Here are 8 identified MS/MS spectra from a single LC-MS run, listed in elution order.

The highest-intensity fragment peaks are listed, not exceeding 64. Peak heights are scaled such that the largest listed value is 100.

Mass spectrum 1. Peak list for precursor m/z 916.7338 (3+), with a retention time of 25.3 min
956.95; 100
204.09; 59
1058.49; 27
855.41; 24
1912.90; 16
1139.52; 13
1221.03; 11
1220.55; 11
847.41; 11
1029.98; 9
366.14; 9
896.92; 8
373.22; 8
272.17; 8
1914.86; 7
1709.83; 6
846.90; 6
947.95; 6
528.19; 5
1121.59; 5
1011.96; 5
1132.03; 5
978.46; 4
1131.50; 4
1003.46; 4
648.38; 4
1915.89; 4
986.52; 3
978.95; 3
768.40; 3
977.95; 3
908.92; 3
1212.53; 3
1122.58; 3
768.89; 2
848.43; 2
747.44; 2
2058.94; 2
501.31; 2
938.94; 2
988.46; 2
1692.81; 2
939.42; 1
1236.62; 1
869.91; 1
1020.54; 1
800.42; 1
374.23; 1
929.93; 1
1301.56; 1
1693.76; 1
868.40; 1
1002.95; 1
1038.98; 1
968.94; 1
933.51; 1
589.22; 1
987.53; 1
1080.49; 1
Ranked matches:
1. SSANN(HexNAc2Hex3Fuc1)DTSGEVFKTPR - 0.90
Mods: an N-glycan of composition HexNAc2Hex3Fuc1 on N5
Mass error: +1.0 ppm
Share of listed intensity explained: 72%
Backbone bonds with an ion: 9 of 15
Organism: Nasonia vitripennis
Fragment assignments:
956.95; 100 = Y1++
204.09; 59 = oxonium HexNAc
1058.49; 27 = Y2++
855.41; 24 = Y0++
1912.90; 16 = Y1
1139.52; 13 = Y3++
1221.03; 11 = unassigned
1220.55; 11 = Y4++
847.41; 11 = unassigned
1029.98; 9 = Y1+Fuc++
366.14; 9 = oxonium HexHexNAc
896.92; 8 = unassigned
373.22; 8 = y3
272.17; 8 = y2
1914.86; 7 = unassigned
1709.83; 6 = unassigned
846.90; 6 = unassigned
947.95; 6 = unassigned
528.19; 5 = oxonium Hex2HexNAc
1121.59; 5 = y10
1011.96; 5 = unassigned
1132.03; 5 = unassigned
978.46; 4 = unassigned
1131.50; 4 = Y2+Fuc++
1003.46; 4 = unassigned
648.38; 4 = y5
1915.89; 4 = unassigned
986.52; 3 = unassigned
978.95; 3 = unassigned
768.40; 3 = unassigned
977.95; 3 = unassigned
908.92; 3 = unassigned
1212.53; 3 = unassigned
1122.58; 3 = unassigned
768.89; 2 = unassigned
848.43; 2 = unassigned
747.44; 2 = y6
2058.94; 2 = Y1+Fuc
501.31; 2 = y4
938.94; 2 = unassigned
988.46; 2 = unassigned
1692.81; 2 = unassigned
939.42; 1 = unassigned
1236.62; 1 = y11
869.91; 1 = unassigned
1020.54; 1 = y9
800.42; 1 = unassigned
374.23; 1 = y6++
929.93; 1 = unassigned
1301.56; 1 = Y5++
1693.76; 1 = unassigned
868.40; 1 = unassigned
1002.95; 1 = unassigned
1038.98; 1 = unassigned
968.94; 1 = unassigned
933.51; 1 = y8
589.22; 1 = b6
987.53; 1 = unassigned
1080.49; 1 = unassigned

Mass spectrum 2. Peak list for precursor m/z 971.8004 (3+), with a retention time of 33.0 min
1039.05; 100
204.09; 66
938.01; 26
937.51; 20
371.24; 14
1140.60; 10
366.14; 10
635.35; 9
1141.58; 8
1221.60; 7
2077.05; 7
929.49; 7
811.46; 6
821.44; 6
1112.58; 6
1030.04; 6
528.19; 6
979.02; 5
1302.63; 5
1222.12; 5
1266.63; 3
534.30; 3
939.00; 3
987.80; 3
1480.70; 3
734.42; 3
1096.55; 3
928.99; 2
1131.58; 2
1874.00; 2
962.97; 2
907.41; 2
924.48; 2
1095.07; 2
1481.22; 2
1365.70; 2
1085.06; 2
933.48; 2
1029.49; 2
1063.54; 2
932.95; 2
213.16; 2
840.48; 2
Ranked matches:
1. VIQDQKVNQSVTYPVR plus an N-glycan near 1038 Da; its composition is open, taking the precursor as the M+1 isotope peak - 0.90
Fragment assignments:
1039.05; 100 = Y1++
204.09; 66 = oxonium HexNAc
938.01; 26 = Y0++ iso1
937.51; 20 = Y0++
371.24; 14 = y3
1140.60; 10 = b10
366.14; 10 = oxonium HexHexNAc
635.35; 9 = y5
1141.58; 8 = unassigned
1221.60; 7 = Y3++
2077.05; 7 = unassigned
929.49; 7 = unassigned
811.46; 6 = b7
821.44; 6 = y7
1112.58; 6 = unassigned
1030.04; 6 = unassigned
528.19; 6 = oxonium Hex2HexNAc
979.02; 5 = unassigned
1302.63; 5 = Y4++
1222.12; 5 = unassigned
1266.63; 3 = unassigned
534.30; 3 = y4
939.00; 3 = unassigned
987.80; 3 = unassigned
1480.70; 3 = unassigned
734.42; 3 = y6
1096.55; 3 = unassigned
928.99; 2 = unassigned
1131.58; 2 = unassigned
1874.00; 2 = Y0
962.97; 2 = unassigned
907.41; 2 = unassigned
924.48; 2 = unassigned
1095.07; 2 = unassigned
1481.22; 2 = unassigned
1365.70; 2 = unassigned
1085.06; 2 = unassigned
933.48; 2 = unassigned
1029.49; 2 = unassigned
1063.54; 2 = y9
932.95; 2 = unassigned
213.16; 2 = b2
840.48; 2 = unassigned

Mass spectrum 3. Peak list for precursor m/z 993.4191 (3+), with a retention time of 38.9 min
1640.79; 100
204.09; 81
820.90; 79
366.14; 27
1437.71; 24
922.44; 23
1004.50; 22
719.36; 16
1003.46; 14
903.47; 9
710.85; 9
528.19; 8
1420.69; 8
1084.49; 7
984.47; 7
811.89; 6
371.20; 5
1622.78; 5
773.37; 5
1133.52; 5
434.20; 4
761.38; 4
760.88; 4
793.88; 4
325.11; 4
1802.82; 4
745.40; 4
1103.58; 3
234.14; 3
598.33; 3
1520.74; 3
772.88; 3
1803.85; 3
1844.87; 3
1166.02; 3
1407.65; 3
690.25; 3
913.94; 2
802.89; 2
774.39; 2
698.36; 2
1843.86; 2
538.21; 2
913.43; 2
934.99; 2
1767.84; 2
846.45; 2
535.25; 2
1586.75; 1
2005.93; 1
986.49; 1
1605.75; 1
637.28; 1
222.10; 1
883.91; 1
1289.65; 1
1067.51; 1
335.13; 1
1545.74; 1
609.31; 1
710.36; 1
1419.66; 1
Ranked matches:
1. GYN(HexNAc2Hex7)VTGTFNIHSK - 0.90
Mods: an N-glycan of composition HexNAc2Hex7 on N3
Mass error: +0.7 ppm
Share of listed intensity explained: 80%
Backbone bonds with an ion: 9 of 12
Organism: Nasonia vitripennis
Fragment assignments:
1640.79; 100 = Y1
204.09; 81 = oxonium HexNAc
820.90; 79 = Y1++
366.14; 27 = oxonium HexHexNAc
1437.71; 24 = Y0
922.44; 23 = Y2++
1004.50; 22 = y9
719.36; 16 = Y0++
1003.46; 14 = Y3++
903.47; 9 = y8
710.85; 9 = unassigned
528.19; 8 = oxonium Hex2HexNAc
1420.69; 8 = unassigned
1084.49; 7 = Y4++
984.47; 7 = unassigned
811.89; 6 = unassigned
371.20; 5 = y3
1622.78; 5 = unassigned
773.37; 5 = unassigned
1133.52; 5 = unassigned
434.20; 4 = b4
761.38; 4 = unassigned
760.88; 4 = unassigned
793.88; 4 = unassigned
325.11; 4 = unassigned
1802.82; 4 = unassigned
745.40; 4 = y6
1103.58; 3 = y10
234.14; 3 = y2
598.33; 3 = y5
1520.74; 3 = unassigned
772.88; 3 = unassigned
1803.85; 3 = unassigned
1844.87; 3 = Y2 iso1
1166.02; 3 = unassigned
1407.65; 3 = unassigned
690.25; 3 = unassigned
913.94; 2 = unassigned
802.89; 2 = unassigned
774.39; 2 = unassigned
698.36; 2 = unassigned
1843.86; 2 = Y2
538.21; 2 = unassigned
913.43; 2 = unassigned
934.99; 2 = unassigned
1767.84; 2 = unassigned
846.45; 2 = y7
535.25; 2 = b5
1586.75; 1 = unassigned
2005.93; 1 = Y3
986.49; 1 = unassigned
1605.75; 1 = unassigned
637.28; 1 = unassigned
222.10; 1 = unassigned
883.91; 1 = unassigned
1289.65; 1 = unassigned
1067.51; 1 = b10
335.13; 1 = b3
1545.74; 1 = unassigned
609.31; 1 = y11++
710.36; 1 = unassigned
1419.66; 1 = unassigned

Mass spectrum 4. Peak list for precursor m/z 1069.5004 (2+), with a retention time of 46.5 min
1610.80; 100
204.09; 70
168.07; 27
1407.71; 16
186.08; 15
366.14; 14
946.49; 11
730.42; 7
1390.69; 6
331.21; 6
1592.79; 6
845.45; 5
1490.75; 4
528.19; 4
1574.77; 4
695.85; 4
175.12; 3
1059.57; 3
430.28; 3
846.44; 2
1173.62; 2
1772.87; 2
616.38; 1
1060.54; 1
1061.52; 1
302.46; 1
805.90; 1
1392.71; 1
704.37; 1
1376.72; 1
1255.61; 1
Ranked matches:
1. YAN(HexNAc2Hex2)LTDNSVVGVR - 0.90
Mods: an N-glycan of composition HexNAc2Hex2 on N3
Mass error: +3.0 ppm
Share of listed intensity explained: 89%
Backbone bonds with an ion: 9 of 12
Organism: Nasonia vitripennis
Fragment assignments:
1610.80; 100 = Y1
204.09; 70 = oxonium HexNAc
168.07; 27 = oxonium HexNAc-2H2O
1407.71; 16 = Y0
186.08; 15 = oxonium HexNAc-H2O
366.14; 14 = oxonium HexHexNAc
946.49; 11 = y9
730.42; 7 = y7
1390.69; 6 = unassigned
331.21; 6 = y3
1592.79; 6 = unassigned
845.45; 5 = y8
1490.75; 4 = unassigned
528.19; 4 = oxonium Hex2HexNAc
1574.77; 4 = unassigned
695.85; 4 = unassigned
175.12; 3 = y1
1059.57; 3 = y10
430.28; 3 = y4
846.44; 2 = unassigned
1173.62; 2 = y11
1772.87; 2 = unassigned
616.38; 1 = y6
1060.54; 1 = unassigned
1061.52; 1 = unassigned
302.46; 1 = unassigned
805.90; 1 = Y1++
1392.71; 1 = unassigned
704.37; 1 = Y0++
1376.72; 1 = unassigned
1255.61; 1 = unassigned

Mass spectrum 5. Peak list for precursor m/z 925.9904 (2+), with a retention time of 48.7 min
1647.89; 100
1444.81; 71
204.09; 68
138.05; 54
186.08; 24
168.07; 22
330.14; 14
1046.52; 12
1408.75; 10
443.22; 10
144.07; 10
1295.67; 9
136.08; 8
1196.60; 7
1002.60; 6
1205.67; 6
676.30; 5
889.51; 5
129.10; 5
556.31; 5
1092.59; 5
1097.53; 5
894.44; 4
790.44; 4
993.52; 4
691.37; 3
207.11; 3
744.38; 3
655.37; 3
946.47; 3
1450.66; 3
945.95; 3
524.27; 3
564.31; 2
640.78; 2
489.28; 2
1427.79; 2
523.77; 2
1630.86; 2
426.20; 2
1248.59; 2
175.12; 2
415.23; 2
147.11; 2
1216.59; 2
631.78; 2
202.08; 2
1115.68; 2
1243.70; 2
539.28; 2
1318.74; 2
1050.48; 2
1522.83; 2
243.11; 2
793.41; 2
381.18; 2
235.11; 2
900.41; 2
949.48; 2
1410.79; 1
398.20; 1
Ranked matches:
1. SNQIIVVTTGSGLR plus O-linked sugar of composition HexNAc2 (+406.159 Da), site not determined - 0.90
Fragment assignments:
1647.89; 100 = Y1
1444.81; 71 = Y0
204.09; 68 = oxonium HexNAc
138.05; 54 = oxonium HexNAc fragment
186.08; 24 = oxonium HexNAc-H2O
168.07; 22 = oxonium HexNAc-2H2O
330.14; 14 = b3
1046.52; 12 = unassigned
1408.75; 10 = unassigned
443.22; 10 = b4
144.07; 10 = oxonium HexNAc fragment
1295.67; 9 = unassigned
136.08; 8 = unassigned
1196.60; 7 = unassigned
1002.60; 6 = y10
1205.67; 6 = unassigned
676.30; 5 = unassigned
889.51; 5 = y9
129.10; 5 = unassigned
556.31; 5 = b5
1092.59; 5 = unassigned
1097.53; 5 = unassigned
894.44; 4 = unassigned
790.44; 4 = y8
993.52; 4 = unassigned
691.37; 3 = y7
207.11; 3 = unassigned
744.38; 3 = unassigned
655.37; 3 = b6
946.47; 3 = unassigned
1450.66; 3 = unassigned
945.95; 3 = unassigned
524.27; 3 = unassigned
564.31; 2 = unassigned
640.78; 2 = unassigned
489.28; 2 = y5
1427.79; 2 = unassigned
523.77; 2 = unassigned
1630.86; 2 = unassigned
426.20; 2 = b4-NH3
1248.59; 2 = unassigned
175.12; 2 = y1
415.23; 2 = y4-NH3
147.11; 2 = unassigned
1216.59; 2 = unassigned
631.78; 2 = unassigned
202.08; 2 = b2
1115.68; 2 = y11
1243.70; 2 = unassigned
539.28; 2 = b5-NH3
1318.74; 2 = unassigned
1050.48; 2 = unassigned
1522.83; 2 = unassigned
243.11; 2 = int. NQ
793.41; 2 = unassigned
381.18; 2 = unassigned
235.11; 2 = unassigned
900.41; 2 = unassigned
949.48; 2 = unassigned
1410.79; 1 = unassigned
398.20; 1 = unassigned

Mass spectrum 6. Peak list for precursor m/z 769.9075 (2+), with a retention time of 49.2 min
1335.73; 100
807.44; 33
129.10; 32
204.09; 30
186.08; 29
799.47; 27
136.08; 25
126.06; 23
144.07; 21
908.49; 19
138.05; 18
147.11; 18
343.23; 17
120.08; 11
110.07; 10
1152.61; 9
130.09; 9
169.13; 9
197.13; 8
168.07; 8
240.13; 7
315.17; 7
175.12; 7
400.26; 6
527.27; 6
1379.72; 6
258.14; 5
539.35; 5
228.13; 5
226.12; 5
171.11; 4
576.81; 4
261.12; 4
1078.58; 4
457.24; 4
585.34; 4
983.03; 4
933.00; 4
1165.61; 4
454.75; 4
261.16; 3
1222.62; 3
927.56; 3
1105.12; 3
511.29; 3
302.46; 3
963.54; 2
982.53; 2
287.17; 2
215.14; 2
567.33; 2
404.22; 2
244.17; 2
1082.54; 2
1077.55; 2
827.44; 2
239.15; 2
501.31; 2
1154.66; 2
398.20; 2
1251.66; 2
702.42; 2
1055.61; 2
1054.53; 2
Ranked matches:
1. IGSGITPAYTSLR with O-linked sugar of composition HexNAc1 (+203.079 Da); the site is not settled - 0.90
Fragment assignments:
1335.73; 100 = Y0
807.44; 33 = y7
129.10; 32 = unassigned
204.09; 30 = oxonium HexNAc
186.08; 29 = oxonium HexNAc-H2O
799.47; 27 = unassigned
136.08; 25 = imm. Y
126.06; 23 = unassigned
144.07; 21 = oxonium HexNAc fragment
908.49; 19 = y8
138.05; 18 = oxonium HexNAc fragment
147.11; 18 = unassigned
343.23; 17 = unassigned
120.08; 11 = unassigned
110.07; 10 = unassigned
1152.61; 9 = unassigned
130.09; 9 = unassigned
169.13; 9 = unassigned
197.13; 8 = int. IT-H2O
168.07; 8 = oxonium HexNAc-2H2O
240.13; 7 = b3-H2O
315.17; 7 = b4
175.12; 7 = y1
400.26; 6 = unassigned
527.27; 6 = unassigned
1379.72; 6 = unassigned
258.14; 5 = b3
539.35; 5 = unassigned
228.13; 5 = unassigned
226.12; 5 = unassigned
171.11; 4 = b2
576.81; 4 = unassigned
261.12; 4 = unassigned
1078.58; 4 = y10
457.24; 4 = unassigned
585.34; 4 = unassigned
983.03; 4 = unassigned
933.00; 4 = unassigned
1165.61; 4 = y11
454.75; 4 = y8++
261.16; 3 = unassigned
1222.62; 3 = unassigned
927.56; 3 = unassigned
1105.12; 3 = unassigned
511.29; 3 = y9++
302.46; 3 = unassigned
963.54; 2 = unassigned
982.53; 2 = unassigned
287.17; 2 = a4
215.14; 2 = int. IT
567.33; 2 = unassigned
404.22; 2 = y7++
244.17; 2 = unassigned
1082.54; 2 = unassigned
1077.55; 2 = unassigned
827.44; 2 = unassigned
239.15; 2 = unassigned
501.31; 2 = unassigned
1154.66; 2 = unassigned
398.20; 2 = unassigned
1251.66; 2 = unassigned
702.42; 2 = unassigned
1055.61; 2 = unassigned
1054.53; 2 = unassigned

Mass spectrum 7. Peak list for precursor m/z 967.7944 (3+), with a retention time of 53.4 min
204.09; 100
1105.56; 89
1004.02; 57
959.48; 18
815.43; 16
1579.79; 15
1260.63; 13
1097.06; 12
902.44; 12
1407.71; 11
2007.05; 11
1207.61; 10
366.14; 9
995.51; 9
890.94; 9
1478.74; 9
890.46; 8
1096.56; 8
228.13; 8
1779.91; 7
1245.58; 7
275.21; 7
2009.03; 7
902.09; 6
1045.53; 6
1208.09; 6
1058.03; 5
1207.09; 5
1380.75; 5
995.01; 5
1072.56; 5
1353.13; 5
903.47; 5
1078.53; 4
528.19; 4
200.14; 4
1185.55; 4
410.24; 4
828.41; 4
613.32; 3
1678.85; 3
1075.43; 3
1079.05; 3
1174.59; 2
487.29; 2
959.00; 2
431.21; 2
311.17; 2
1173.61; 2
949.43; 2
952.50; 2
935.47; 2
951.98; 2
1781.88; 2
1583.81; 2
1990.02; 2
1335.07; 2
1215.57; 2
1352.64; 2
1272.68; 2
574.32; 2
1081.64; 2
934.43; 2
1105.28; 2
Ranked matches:
1. N(HexNAc2Hex3)ITVTAFSTLGSPGSSPDKK picked at isotope +2 - 0.90
Mods: an N-glycan of composition HexNAc2Hex3 on N1
Share of listed intensity explained: 73%
Backbone bonds with an ion: 14 of 19
Organism: Nasonia vitripennis
Fragment assignments:
204.09; 100 = oxonium HexNAc
1105.56; 89 = Y1++
1004.02; 57 = Y0++
959.48; 18 = y10
815.43; 16 = y8
1579.79; 15 = y16
1260.63; 13 = y13
1097.06; 12 = unassigned
902.44; 12 = y9
1407.71; 11 = y14
2007.05; 11 = Y0
1207.61; 10 = unassigned
366.14; 9 = oxonium HexHexNAc
995.51; 9 = unassigned
890.94; 9 = unassigned
1478.74; 9 = y15
890.46; 8 = y18++
1096.56; 8 = unassigned
228.13; 8 = b2
1779.91; 7 = y18
1245.58; 7 = unassigned
275.21; 7 = y2
2009.03; 7 = unassigned
902.09; 6 = unassigned
1045.53; 6 = unassigned
1208.09; 6 = unassigned
1058.03; 5 = unassigned
1207.09; 5 = Y2++
1380.75; 5 = unassigned
995.01; 5 = unassigned
1072.56; 5 = y11
1353.13; 5 = unassigned
903.47; 5 = unassigned
1078.53; 4 = unassigned
528.19; 4 = oxonium Hex2HexNAc
200.14; 4 = a2
1185.55; 4 = unassigned
410.24; 4 = b4-H2O
828.41; 4 = unassigned
613.32; 3 = unassigned
1678.85; 3 = y17
1075.43; 3 = unassigned
1079.05; 3 = unassigned
1174.59; 2 = b12-H2O
487.29; 2 = y4
959.00; 2 = unassigned
431.21; 2 = unassigned
311.17; 2 = b3-H2O
1173.61; 2 = y12
949.43; 2 = unassigned
952.50; 2 = unassigned
935.47; 2 = b9
951.98; 2 = unassigned
1781.88; 2 = unassigned
1583.81; 2 = unassigned
1990.02; 2 = unassigned
1335.07; 2 = unassigned
1215.57; 2 = unassigned
1352.64; 2 = unassigned
1272.68; 2 = unassigned
574.32; 2 = y5
1081.64; 2 = unassigned
934.43; 2 = unassigned
1105.28; 2 = unassigned

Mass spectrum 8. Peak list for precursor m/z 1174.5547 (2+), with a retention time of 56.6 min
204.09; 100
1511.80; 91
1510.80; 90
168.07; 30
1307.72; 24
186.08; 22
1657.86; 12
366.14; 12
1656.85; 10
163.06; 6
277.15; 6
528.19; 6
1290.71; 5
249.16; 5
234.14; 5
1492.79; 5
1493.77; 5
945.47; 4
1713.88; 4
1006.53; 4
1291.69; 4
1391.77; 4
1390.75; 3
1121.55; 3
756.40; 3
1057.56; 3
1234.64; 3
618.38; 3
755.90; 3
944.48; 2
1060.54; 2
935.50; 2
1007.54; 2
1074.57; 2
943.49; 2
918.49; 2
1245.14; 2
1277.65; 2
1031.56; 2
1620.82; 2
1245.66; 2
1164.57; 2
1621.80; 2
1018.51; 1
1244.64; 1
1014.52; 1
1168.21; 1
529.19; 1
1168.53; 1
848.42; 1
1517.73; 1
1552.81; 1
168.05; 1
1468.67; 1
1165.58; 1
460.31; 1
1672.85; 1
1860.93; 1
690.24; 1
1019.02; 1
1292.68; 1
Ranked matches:
1. YLIDAN(HexNAc2Hex3Fuc1)GTLISK picked at isotope +2 - 0.90
Mods: an N-glycan of composition HexNAc2Hex3Fuc1 on N6
Share of listed intensity explained: 84%
Backbone bonds with an ion: 5 of 11
Organism: Nasonia vitripennis
Fragment assignments:
204.09; 100 = oxonium HexNAc
1511.80; 91 = Y1 iso1
1510.80; 90 = Y1
168.07; 30 = oxonium HexNAc-2H2O
1307.72; 24 = Y0
186.08; 22 = oxonium HexNAc-H2O
1657.86; 12 = Y1+Fuc iso1
366.14; 12 = oxonium HexHexNAc
1656.85; 10 = Y1+Fuc
163.06; 6 = unassigned
277.15; 6 = b2
528.19; 6 = oxonium Hex2HexNAc
1290.71; 5 = unassigned
249.16; 5 = a2
234.14; 5 = y2
1492.79; 5 = unassigned
1493.77; 5 = unassigned
945.47; 4 = unassigned
1713.88; 4 = Y2
1006.53; 4 = unassigned
1291.69; 4 = unassigned
1391.77; 4 = unassigned
1390.75; 3 = unassigned
1121.55; 3 = unassigned
756.40; 3 = Y1++ iso1
1057.56; 3 = b10-NH3
1234.64; 3 = unassigned
618.38; 3 = y6
755.90; 3 = Y1++
944.48; 2 = b9-H2O iso1
1060.54; 2 = unassigned
935.50; 2 = unassigned
1007.54; 2 = unassigned
1074.57; 2 = b10
943.49; 2 = b9-H2O
918.49; 2 = y9
1245.14; 2 = unassigned
1277.65; 2 = unassigned
1031.56; 2 = unassigned
1620.82; 2 = unassigned
1245.66; 2 = unassigned
1164.57; 2 = unassigned
1621.80; 2 = unassigned
1018.51; 1 = unassigned
1244.64; 1 = unassigned
1014.52; 1 = unassigned
1168.21; 1 = unassigned
529.19; 1 = unassigned
1168.53; 1 = unassigned
848.42; 1 = unassigned
1517.73; 1 = unassigned
1552.81; 1 = unassigned
168.05; 1 = unassigned
1468.67; 1 = unassigned
1165.58; 1 = unassigned
460.31; 1 = y4
1672.85; 1 = unassigned
1860.93; 1 = unassigned
690.24; 1 = unassigned
1019.02; 1 = unassigned
1292.68; 1 = unassigned

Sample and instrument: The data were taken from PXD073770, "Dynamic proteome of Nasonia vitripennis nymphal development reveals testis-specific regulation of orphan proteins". The sample is from Nasonia vitripennis. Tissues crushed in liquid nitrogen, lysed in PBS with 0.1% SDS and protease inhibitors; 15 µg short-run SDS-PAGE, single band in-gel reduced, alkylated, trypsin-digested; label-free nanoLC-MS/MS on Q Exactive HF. Enzyme: trypsin. Measurements were performed with Q Exactive HF as the instrument.